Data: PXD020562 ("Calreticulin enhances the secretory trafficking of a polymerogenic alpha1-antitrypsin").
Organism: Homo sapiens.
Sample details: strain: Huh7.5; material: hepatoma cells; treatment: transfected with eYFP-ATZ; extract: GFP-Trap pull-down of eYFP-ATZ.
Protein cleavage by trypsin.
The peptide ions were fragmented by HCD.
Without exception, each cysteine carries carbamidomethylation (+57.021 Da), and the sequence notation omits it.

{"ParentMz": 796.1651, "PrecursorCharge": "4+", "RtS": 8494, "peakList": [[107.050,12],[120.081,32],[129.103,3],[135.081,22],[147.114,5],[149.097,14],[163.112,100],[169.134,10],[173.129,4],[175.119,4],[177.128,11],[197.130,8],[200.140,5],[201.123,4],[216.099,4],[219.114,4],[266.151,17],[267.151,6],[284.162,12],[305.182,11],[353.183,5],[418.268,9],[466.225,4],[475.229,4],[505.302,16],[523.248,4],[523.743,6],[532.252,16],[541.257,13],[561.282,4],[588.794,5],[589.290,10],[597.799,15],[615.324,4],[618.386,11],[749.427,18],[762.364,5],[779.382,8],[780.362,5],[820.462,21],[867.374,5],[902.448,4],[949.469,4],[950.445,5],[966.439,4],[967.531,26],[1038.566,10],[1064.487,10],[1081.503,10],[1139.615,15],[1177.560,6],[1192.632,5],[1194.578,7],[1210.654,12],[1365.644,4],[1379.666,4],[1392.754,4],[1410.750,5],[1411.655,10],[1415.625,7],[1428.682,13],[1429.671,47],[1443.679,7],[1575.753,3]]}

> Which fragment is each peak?
y1+ +K: 147.114
y3+ +GT: 305.182
y4+ +L: 418.268
y5+ +S: 505.302
y6+ +L: 618.386
y7+ +M: 749.427
y8+ +A: 820.462
y9+ +F: 967.531
y10+ +A: 1038.566
y11+ +T: 1139.615
y12+ +A: 1210.654
b7+: 779.382
b10+ +STN: 1081.503
b10++: 541.257
b11+ +I: 1194.578
b11++: 597.799
b14+ +FFS: 1575.753
y1-H2O+: 129.103
y4-NH3++: 201.123
y12-H2O+: 1192.632
y14-H2O+: 1392.754
b5-NH3+: 561.282
b7-NH3+: 762.364
b9-NH3+: 950.445
b9-H2O++: 475.229
b10-NH3+: 1064.487
b10-H2O++: 532.252
b11-NH3+: 1177.560
b11-H2O++: 588.794
b11-NH3++: 589.290
int. PV-CO: 169.134
int. PV: 197.130
int. QS: 216.099
int. AF: 219.114
int. SPV-H2O: 266.151
int. SPV: 284.162
immonium F: 120.081

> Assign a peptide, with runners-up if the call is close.
1. QLAHQSNSTNIFFSPVSIATAFAMLSLGTK [99%]

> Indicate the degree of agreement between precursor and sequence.
Calculation gives m/z 796.1642, hence an error of +1.1 ppm.

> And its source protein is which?
Alpha-1-antitrypsin (SERPINA1, P01009), residues 64 to 93.

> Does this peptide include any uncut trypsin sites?
There are none.

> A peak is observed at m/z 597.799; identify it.
That's b11++ at m/z 597.799, in other words the first 11 residues (QLAHQSNSTNI), charge 2+.